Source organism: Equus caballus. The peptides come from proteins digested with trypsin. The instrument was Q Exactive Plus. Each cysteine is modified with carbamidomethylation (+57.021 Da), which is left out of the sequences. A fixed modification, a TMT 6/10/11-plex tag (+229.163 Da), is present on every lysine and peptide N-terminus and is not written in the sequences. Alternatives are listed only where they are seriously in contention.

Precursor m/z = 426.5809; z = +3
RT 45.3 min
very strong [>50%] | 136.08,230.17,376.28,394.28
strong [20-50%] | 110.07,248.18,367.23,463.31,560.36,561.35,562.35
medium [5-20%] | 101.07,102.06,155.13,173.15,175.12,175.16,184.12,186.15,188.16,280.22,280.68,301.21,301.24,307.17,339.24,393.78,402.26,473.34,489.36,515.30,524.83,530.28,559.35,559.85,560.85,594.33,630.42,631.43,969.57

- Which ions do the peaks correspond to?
  376.28 is y(1) +K; 463.31 is y(2) +S; 560.36 is y(3) +P; 280.68 is y(3)++; 367.23 is b(1) +H; 184.12 is b(1)++; 307.17 is b(3)-H2O++; 339.24 is a(1); 110.07 is imm(H); 136.08 is imm(Y); 230.17 is cleaved tag

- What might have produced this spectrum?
  * HYTSPSK [95%]

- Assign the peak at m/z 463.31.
  What appears at m/z 463.31 is y(2), namely the last 2 residues (SK), charge 1+.